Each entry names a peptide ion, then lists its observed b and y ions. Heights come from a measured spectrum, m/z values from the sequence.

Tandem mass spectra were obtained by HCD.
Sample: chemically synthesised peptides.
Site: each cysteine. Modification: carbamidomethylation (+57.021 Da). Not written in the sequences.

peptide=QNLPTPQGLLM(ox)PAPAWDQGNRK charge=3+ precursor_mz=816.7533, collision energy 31
147.113	91 = y1,
243.109	885 = b2,
301.672	23 = y5++,
303.214	23 = y2,
356.193	534 = b3,
452.225	34 = y7++,
474.278	45 = y4,
536.270	477 = y9++,
554.293	68 = b5,
571.789	34 = y10++,
602.337	329 = y5,
620.315	272 = y11++,
651.346	23 = b6,
693.833	102 = y12++,
717.364	136 = y6,
750.375	45 = y13++,
779.405	34 = b7,
806.917	34 = y14++,
835.428	125 = y15++,
836.426	136 = b8,
899.457	45 = y16++,
903.443	125 = y7,
947.983	772 = y17++,
949.510	91 = b9,
974.480	57 = y8,
998.507	102 = y18++,
1047.033	636 = y19++,
1062.594	57 = b10,
1071.533	999 = y9,
1103.576	114 = y20++,
1142.570	79 = y10,
1209.630	45 = b11,
1239.623	760 = y11,
1386.658	102 = y12,
1499.742	68 = y13,
1669.848	23 = y15

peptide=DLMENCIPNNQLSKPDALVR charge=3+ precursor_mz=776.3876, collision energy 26
229.118	170 = b2,
360.159	70 = b3,
458.309	30 = y4,
489.201	40 = b4,
603.244	30 = b5,
620.854	20 = y11++,
670.388	80 = y6,
677.875	20 = y12++,
726.402	999 = y13++,
763.275	50 = b6,
782.944	170 = y14++,
862.959	140 = y15++,
885.515	30 = y8,
919.981	230 = y16++,
984.502	190 = y17++,
998.599	10 = y9,
1050.022	60 = y18++,
1451.797	30 = y13

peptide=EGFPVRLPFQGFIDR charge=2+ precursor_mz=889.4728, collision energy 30
175.119	943 = y1,
686.362	111 = b6,
722.907	111 = y12++,
799.446	111 = b7,
824.952	999 = y14++,
979.500	333 = y8,
1043.567	55 = b9,
1092.584	166 = y9,
1603.827	278 = b14

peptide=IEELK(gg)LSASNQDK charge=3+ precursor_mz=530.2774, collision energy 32
147.113	60 = y1,
243.134	420 = b2,
262.140	80 = y2,
364.203	20 = b5++,
372.177	280 = b3,
375.175	10 = y7++,
390.198	70 = y3,
485.261	210 = b4,
504.241	130 = y4,
552.786	170 = y9++,
591.273	450 = y5,
600.317	20 = b10++,
609.328	90 = y10++,
662.310	460 = y6,
664.346	20 = b11++,
673.849	20 = y11++,
727.398	100 = b5,
738.370	50 = y12++,
749.342	999 = y7,
840.483	20 = b6,
862.427	539 = y8,
1104.564	80 = y9,
1217.648	20 = y10

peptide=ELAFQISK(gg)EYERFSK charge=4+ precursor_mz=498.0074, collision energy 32
147.113	90 = y1,
234.145	90 = y2,
243.134	60 = b2,
269.161	30 = y4++,
314.171	50 = b3,
381.213	40 = y3,
400.872	10 = y8+++,
415.214	120 = y6++,
429.882	90 = y9+++,
461.239	20 = b4,
467.577	60 = y10+++,
479.735	150 = y7++,
510.263	20 = y11+++,
537.314	90 = y4,
559.286	90 = y12+++,
582.965	20 = y13+++,
600.804	230 = y8++,
644.320	999 = y9++,
662.333	30 = b10++,
666.357	90 = y5,
700.862	889 = y10++,
764.891	390 = y11++,
829.420	150 = y6,
838.426	70 = y12++,
958.463	150 = y7,
1200.601	20 = y8,
1287.633	50 = y9

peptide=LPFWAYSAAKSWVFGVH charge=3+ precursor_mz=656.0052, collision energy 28
156.077	999 = y1,
211.144	259 = b2,
255.145	55 = y2,
312.167	92 = y3,
358.213	111 = b3,
459.235	167 = y4,
480.259	55 = y8++,
515.777	37 = y9++,
544.292	37 = b4,
558.303	148 = y5,
594.812	92 = y11++,
615.329	55 = b5,
676.343	240 = y12++,
711.862	500 = y13++,
744.383	111 = y6,
778.392	55 = b6,
804.902	685 = y14++,
831.415	222 = y7,
865.424	55 = b7,
878.436	666 = y15++,
905.969	55 = b16++,
926.962	351 = y16++,
959.510	74 = y8,
1007.499	74 = b9,
1030.547	55 = y9,
1188.616	37 = y11

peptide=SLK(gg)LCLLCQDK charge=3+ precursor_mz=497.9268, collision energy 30
147.113	100 = y1,
201.123	430 = b2,
222.134	20 = b3++,
262.140	100 = y2,
275.618	40 = y4++,
278.676	30 = b4++,
332.160	70 = y5++,
358.692	50 = b5++,
390.198	110 = y3,
443.261	190 = b3,
468.717	50 = y7++,
525.260	20 = y8++,
550.229	999 = y4,
556.345	90 = b4,
646.328	290 = y9++,
663.313	749 = y5,
716.376	230 = b5,
776.397	340 = y6,
829.460	160 = b6,
936.428	240 = y7,
1049.512	70 = y8

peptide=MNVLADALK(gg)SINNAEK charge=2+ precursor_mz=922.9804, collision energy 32
147.113	110 = y1,
246.091	999 = b2,
276.155	70 = y2,
345.159	809 = b3,
347.193	60 = y3,
458.243	80 = b4,
461.235	80 = y4,
529.280	60 = b5,
575.278	250 = y5,
644.307	70 = b6,
688.362	130 = y6,
715.344	70 = b7,
775.394	490 = y7,
828.428	40 = b8,
1017.532	390 = y8,
1130.616	210 = y9,
1201.654	240 = y10,
1316.680	300 = y11,
1387.718	350 = y12,
1500.802	130 = y13